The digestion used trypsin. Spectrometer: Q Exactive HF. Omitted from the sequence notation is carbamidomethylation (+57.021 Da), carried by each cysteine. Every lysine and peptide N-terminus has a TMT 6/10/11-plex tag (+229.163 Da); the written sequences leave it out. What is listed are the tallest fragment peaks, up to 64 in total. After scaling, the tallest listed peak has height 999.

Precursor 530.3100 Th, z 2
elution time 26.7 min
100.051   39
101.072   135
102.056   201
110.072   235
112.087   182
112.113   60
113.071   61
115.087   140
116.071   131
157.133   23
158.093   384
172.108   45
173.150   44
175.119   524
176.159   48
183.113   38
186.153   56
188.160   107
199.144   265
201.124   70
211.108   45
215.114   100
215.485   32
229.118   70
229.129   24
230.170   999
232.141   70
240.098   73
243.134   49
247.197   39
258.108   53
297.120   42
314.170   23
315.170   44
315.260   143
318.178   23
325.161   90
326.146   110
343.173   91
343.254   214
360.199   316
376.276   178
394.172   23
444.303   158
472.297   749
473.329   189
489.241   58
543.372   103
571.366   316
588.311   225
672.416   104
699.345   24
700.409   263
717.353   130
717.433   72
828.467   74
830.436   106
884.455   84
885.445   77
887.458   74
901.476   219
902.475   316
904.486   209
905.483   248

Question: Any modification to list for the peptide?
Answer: No, nothing to report.

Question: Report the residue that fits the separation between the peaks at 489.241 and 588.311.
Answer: The step is 99.070; valine (V) has residue mass 99.068 and matches it.

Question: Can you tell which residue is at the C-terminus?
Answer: It is arginine (R).

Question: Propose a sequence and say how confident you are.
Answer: LEVEQGR
Conf.: 90%

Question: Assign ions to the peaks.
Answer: immonium Q = 101.072; immonium E = 102.056; immonium R-NH3 = 112.087; y1-NH3 = 158.093; y1 = 175.119; internal-EV-CO = 201.124; internal-EV-H2O = 211.108; y2-NH3 = 215.114; internal-EV = 229.118; whole tag = 230.170; y2 = 232.141; internal-EQ-H2O = 240.098; internal-EQ = 258.108; a1 = 315.260; y3-NH3 = 343.173; b1 = 343.254; y3 = 360.199; a2 = 444.303; b2 = 472.297; y4 = 489.241; a3 = 543.372; b3 = 571.366; y5 = 588.311; a4 = 672.416; y6-H2O = 699.345; b4 = 700.409; y6 = 717.353; b5 = 828.467

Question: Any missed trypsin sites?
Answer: Zero.